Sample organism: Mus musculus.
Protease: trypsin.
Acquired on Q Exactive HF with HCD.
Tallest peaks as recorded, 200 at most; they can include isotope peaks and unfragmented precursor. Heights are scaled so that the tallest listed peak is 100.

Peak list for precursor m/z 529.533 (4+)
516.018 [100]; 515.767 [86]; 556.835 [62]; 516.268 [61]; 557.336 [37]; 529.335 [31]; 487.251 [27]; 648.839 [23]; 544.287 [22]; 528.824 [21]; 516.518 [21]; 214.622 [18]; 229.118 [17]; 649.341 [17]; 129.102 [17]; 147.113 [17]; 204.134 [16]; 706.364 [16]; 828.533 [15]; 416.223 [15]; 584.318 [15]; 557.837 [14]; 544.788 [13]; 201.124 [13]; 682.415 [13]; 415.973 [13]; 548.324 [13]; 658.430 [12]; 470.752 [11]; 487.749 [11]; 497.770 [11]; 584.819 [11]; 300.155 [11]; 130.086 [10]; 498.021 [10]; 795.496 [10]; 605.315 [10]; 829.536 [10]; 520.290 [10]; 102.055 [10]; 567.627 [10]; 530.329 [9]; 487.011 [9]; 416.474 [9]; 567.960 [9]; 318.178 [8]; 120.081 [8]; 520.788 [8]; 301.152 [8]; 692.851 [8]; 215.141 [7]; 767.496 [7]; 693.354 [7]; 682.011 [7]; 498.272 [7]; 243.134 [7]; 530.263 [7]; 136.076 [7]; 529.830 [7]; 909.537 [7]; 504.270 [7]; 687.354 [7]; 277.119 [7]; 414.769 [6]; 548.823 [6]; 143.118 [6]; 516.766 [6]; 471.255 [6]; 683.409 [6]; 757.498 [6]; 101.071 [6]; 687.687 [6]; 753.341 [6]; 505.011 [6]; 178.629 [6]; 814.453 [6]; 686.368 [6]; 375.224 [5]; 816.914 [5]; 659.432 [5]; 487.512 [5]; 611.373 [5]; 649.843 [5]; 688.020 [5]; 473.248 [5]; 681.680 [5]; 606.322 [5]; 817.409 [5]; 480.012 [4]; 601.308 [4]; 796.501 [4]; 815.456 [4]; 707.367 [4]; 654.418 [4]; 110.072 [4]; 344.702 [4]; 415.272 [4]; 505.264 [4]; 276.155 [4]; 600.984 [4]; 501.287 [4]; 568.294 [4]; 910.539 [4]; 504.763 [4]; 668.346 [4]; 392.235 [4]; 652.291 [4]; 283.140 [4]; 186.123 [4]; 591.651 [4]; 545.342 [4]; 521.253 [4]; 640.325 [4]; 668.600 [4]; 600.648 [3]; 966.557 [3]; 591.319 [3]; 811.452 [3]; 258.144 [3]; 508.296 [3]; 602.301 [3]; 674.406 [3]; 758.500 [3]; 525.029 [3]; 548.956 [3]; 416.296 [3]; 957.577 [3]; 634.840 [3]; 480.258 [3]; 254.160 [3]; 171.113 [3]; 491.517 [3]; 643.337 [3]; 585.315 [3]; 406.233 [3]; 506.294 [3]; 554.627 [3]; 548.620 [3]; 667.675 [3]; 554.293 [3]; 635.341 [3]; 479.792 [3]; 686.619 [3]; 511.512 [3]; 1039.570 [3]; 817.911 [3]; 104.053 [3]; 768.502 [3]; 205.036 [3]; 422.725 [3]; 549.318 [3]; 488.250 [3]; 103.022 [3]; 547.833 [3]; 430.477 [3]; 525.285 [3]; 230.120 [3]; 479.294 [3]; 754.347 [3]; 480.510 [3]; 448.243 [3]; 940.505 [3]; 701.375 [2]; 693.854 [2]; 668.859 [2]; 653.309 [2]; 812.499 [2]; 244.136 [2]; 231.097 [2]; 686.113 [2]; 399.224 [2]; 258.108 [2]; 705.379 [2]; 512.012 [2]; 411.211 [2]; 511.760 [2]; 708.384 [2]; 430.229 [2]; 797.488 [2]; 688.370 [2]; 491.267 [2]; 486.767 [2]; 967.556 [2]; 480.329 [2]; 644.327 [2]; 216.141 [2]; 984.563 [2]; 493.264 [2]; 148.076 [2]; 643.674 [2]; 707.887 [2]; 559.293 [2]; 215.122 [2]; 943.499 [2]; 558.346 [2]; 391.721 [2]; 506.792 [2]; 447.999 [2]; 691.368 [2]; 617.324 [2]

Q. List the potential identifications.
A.
* YQRLLHEVQELTTEVEK, 99%

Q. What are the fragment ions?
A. 101.071 -> immonium Q, 102.055 -> immonium E, 110.072 -> immonium H, 129.102 -> y1-18, 130.086 -> y1-17, 136.076 -> immonium Y, 147.113 -> y1, 258.144 -> y2-18, 276.155 -> y2, 375.224 -> y3, 406.233 -> b6(2+), 470.752 -> b7(2+), 471.255 -> b7(2+) iso1, 504.270 -> y4, 520.290 -> b8(2+), 520.788 -> b8(2+) iso1, 525.029 -> parent-18(4+), 544.287 -> b4-17, 584.318 -> b9(2+), 584.819 -> b9(2+) iso1, 585.315 -> b9(2+) iso2, 605.315 -> y5, 606.322 -> y5 iso1, 640.325 -> b10-17(2+), 644.327 -> y11-17(2+), 648.839 -> b10(2+), 649.341 -> b10(2+) iso1, 649.843 -> b10(2+) iso2, 674.406 -> b5, 705.379 -> b11(2+), 706.364 -> y6, 707.367 -> y6 iso1, 811.452 -> b6, 940.505 -> b7, 1039.570 -> b8

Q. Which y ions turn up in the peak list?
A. y1, y2, y3, y4, y5 and y6.

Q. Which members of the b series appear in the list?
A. b5, b6, b7, b8, b9, b10 and b11.

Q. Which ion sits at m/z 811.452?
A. The ion at m/z 811.452 is b6, corresponding to the first 6 residues (YQRLLH), charge 1+.